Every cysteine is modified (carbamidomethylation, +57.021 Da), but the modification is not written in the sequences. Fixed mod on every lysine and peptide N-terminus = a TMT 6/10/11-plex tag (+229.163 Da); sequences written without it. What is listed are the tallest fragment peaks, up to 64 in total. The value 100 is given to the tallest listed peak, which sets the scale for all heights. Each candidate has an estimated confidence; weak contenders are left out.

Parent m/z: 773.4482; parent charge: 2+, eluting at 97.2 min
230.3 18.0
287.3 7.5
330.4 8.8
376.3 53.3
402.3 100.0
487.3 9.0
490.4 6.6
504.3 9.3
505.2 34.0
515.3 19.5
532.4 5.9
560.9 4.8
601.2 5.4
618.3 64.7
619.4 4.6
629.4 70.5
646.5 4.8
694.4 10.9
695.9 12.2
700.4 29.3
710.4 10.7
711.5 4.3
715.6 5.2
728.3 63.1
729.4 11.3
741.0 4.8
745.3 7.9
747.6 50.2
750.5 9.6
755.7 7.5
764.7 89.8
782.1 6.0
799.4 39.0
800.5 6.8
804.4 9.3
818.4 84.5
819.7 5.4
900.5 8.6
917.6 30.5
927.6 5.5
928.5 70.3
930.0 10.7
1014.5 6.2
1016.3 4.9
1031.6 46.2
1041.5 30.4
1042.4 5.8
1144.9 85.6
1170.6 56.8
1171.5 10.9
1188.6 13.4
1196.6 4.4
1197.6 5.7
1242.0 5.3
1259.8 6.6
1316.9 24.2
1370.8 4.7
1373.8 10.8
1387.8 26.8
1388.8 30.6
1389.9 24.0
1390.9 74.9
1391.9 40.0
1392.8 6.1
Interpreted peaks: {"376.3": "y1 +K", "505.2": "y2 +E", "618.3": "y3 +L", "747.6": "y4 +E", "818.4": "y5 +A", "917.6": "y6 +V", "1031.6": "y7 +N", "1144.9": "y8 +I", "1259.8": "y9 +D", "287.3": "b1 +G", "402.3": "b2 +D", "515.3": "b3 +I", "629.4": "b4 +N", "728.3": "b5 +V", "799.4": "b6 +A", "928.5": "b7 +E", "1041.5": "b8 +L", "1170.6": "b9 +E", "1014.5": "y7-NH3", "710.4": "b5-H2O", "700.4": "a5", "487.3": "a3 or y2-H2O", "900.5": "y6-NH3 or a7", "764.7": "parent-H2O^2", "619.4": "y3+i", "729.4": "b5+i", "1042.4": "b8+i", "1171.5": "b9+i"}
Top candidate: GDINVAELEK (confident)
PTMs: only the fixed ones
Formula: C62[13C]8H118N14[15N]2O22
Explained intensity: 71%
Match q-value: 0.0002
Organism: Paratrimastix pyriformis
Residues the ladder does not order: none

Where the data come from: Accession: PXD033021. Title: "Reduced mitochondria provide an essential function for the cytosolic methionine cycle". The analysed material came from Paratrimastix pyriformis. Experimental condition: material: cells; tmt channels: differential centrifugation subcellular fractions (LOPIT). Proteins were proteolysed with trypsin. Instrument = Orbitrap Fusion; fragmentation = CID. Fragment masses are of low resolution, good to about 0.5 m/z.